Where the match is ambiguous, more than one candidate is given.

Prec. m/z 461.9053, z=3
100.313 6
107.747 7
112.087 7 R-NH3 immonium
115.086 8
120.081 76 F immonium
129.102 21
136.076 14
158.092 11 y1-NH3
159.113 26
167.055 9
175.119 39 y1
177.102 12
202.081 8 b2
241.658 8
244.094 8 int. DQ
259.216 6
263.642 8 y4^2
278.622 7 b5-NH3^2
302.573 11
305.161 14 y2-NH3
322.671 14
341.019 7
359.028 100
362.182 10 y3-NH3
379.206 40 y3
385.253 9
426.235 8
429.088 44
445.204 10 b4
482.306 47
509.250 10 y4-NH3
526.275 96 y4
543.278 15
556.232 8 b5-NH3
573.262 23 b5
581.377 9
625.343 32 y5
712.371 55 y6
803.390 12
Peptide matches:
- SNKDQVSVFGFR | 99%
PTMs: none
Theoretical neutral mass: 1382.6943 Da
Precursor error: -0.1 ppm
Share of listed intensity explained: 54%
Backbone bonds with an ion: 8 of 11
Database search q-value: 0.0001
From protein: 40S ribosomal protein S24 (ASPBRDRAFT_48888, A0A1L9U4J4)
Position in protein: 25-36
Species: Aspergillus brasiliensis
Precursor neutral mass: 1382.694 Da
Residues the ladder does not order: S1-N2, K3-D4, G10-F11

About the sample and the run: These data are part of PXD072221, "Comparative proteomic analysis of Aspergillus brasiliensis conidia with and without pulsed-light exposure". The sample is from Aspergillus brasiliensis CBS 101740. Conditions of this sample: strain: CBS 101740; material: conidia; treatment: untreated control; dose: 0 J/cm2. Protease used: trypsin. Recorded on Q Exactive HF.